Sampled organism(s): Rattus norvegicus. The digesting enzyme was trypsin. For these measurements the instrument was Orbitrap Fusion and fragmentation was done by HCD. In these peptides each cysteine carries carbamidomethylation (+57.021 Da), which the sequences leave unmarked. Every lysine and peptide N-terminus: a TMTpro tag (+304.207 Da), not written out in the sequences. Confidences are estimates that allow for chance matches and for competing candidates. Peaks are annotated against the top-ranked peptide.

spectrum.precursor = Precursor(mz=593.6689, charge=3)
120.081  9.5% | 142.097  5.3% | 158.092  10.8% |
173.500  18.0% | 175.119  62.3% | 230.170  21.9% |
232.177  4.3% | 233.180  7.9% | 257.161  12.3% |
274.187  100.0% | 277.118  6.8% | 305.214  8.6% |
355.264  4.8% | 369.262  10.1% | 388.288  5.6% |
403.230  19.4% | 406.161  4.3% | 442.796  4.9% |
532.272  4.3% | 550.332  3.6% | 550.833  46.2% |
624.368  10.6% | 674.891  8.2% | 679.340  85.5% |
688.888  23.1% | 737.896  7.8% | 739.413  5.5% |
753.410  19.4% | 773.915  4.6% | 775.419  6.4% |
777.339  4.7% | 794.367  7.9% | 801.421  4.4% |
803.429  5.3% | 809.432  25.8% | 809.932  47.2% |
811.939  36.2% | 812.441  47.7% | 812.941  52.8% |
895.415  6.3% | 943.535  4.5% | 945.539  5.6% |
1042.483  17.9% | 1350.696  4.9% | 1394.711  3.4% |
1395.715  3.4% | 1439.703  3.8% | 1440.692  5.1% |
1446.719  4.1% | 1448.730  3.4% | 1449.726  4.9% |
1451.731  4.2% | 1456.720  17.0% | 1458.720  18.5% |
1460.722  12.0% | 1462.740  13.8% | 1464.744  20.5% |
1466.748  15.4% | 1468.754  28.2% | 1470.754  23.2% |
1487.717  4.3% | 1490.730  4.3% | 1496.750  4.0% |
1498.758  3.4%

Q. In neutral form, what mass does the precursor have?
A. 1777.985 Da, from (m/z − 1.00728) × 3.

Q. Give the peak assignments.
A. 274.187 y2 | 679.340 y5 | 175.119 y1 | 550.833 b4 2+ | 688.888 b6 2+ | 403.230 y3 | 753.410 b7 2+ | 1042.483 y8 | 257.161 y2-NH3 | 158.092 y1-NH3 | 624.368 b5 2+ | 369.262 b1 2+ | 120.081 immonium F | 305.214 cleaved tag | 794.367 y6 | 277.118 internal FE | 895.415 y7 | 442.796 b2 2+ | 777.339 y6-NH3 | 532.272 y4 | 406.161 internal FEE

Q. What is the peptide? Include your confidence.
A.
* KFTDFEEVR 99%

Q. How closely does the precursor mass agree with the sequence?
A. Against the calculated m/z of 593.6693, the error is -0.6 ppm.

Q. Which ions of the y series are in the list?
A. y1, y2, y3, y4, y5, y6, y7 and y8.